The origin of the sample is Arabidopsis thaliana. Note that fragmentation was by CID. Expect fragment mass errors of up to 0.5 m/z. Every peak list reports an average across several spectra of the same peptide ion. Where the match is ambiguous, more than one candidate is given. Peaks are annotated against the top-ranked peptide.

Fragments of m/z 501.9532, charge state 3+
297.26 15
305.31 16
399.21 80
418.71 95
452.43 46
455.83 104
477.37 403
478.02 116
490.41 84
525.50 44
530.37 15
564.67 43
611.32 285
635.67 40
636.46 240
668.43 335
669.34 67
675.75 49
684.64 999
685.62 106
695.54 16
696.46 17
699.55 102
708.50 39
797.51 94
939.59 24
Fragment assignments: 399.21 y4^2; 418.71 b5^2; 564.67 y7^2; 611.32 y2; 636.46 b3; 668.43 y3; 669.34 y3+i; 797.51 y4
First choice: (+304.21)-AIFAEGC(+57.02)K(+304.21)
Estimated confidence: very strong, 99%
Could also be: none close
Chemical formula: C53[13C]14H110N16[15N]2O18S; Calculated mass: 1502.8377 Da; Matched intensity: 36%; Bonds covered: 5 of 7; Protein: Chaperonin CPN60, mitochondrial (CPN60, P29197); Residues: 128-135; Protein's organism: Arabidopsis thaliana